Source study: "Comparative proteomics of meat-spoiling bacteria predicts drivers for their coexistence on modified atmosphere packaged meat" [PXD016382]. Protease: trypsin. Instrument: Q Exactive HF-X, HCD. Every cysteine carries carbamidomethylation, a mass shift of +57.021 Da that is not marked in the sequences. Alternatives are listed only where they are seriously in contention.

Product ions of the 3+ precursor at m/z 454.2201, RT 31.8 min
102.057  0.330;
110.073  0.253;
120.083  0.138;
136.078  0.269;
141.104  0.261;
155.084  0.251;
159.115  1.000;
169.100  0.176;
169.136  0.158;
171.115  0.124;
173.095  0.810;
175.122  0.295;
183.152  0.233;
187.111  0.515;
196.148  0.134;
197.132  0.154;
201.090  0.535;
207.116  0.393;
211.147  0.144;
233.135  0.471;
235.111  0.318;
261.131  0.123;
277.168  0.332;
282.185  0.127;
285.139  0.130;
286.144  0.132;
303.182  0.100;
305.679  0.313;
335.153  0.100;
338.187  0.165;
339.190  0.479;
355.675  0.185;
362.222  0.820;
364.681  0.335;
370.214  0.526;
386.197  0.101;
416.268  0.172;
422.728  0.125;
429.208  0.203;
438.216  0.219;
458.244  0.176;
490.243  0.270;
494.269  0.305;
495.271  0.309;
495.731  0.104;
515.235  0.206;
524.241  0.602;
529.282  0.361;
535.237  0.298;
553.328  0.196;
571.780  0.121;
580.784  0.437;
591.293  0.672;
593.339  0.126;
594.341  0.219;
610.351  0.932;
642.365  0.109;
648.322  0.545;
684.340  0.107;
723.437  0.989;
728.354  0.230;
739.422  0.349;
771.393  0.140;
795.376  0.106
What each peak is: 175.122 y1+, 490.243 y4+, 591.293 y5+, 728.354 y6+, 364.681 y6++, 438.216 y7++, 495.731 y8++, 524.241 y9++, 580.784 y10++, 201.090 b2+, 355.675 y6-H2O++, 429.208 y7-H2O++, 515.235 y9-H2O++, 571.780 y10-H2O++, 173.095 a2+, 286.144 int. IGD, 102.057 immonium E, 110.073 immonium H, 120.083 immonium F
Best candidate: AEIGDFHTSNNR (secure, 99%)
Formula: C56H85N19O21
Calculated mass: 1359.6167 Da
Precursor mass error: +15.9 ppm
Bond coverage: 8 of 11
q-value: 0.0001
Precursor neutral mass: 1359.638 Da